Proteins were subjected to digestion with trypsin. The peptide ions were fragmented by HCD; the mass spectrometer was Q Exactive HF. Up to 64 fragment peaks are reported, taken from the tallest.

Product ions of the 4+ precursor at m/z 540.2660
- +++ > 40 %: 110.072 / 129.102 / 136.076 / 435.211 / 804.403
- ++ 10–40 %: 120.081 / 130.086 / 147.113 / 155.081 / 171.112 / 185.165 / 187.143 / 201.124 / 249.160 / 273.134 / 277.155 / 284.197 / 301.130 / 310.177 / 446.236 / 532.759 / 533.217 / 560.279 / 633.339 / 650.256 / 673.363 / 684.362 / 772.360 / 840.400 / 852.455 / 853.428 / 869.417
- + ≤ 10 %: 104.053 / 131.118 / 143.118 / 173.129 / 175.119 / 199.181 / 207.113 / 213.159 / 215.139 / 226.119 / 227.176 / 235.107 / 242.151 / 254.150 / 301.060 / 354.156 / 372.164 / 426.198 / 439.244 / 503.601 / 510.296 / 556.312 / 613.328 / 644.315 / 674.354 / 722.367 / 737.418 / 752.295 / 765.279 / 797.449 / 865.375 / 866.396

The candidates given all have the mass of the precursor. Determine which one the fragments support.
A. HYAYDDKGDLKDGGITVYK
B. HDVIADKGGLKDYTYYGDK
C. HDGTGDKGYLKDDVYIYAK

The answer is HYAYDDKGDLKDGGITVYK, option A. Matches (b and y ions) = 12 for A, 1 for B and 2 for C.

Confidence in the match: high
Explained peaks: 110.07 is immonium H | 129.10 is y1-H2O | 130.09 is y1-NH3 | 136.08 is immonium Y | 147.11 is y1 | 273.13 is a2 | 301.13 is b2 | 310.18 is y2 | 354.16 is b3-H2O | 372.16 is b3 | 503.60 is y14³⁺ | 510.30 is y4 | 533.22 is b9²⁺ | 633.34 is y12²⁺ | 650.26 is b5 | 737.42 is y7 | 765.28 is b6 | 852.46 is y8 | 866.40 is b16-H2O²⁺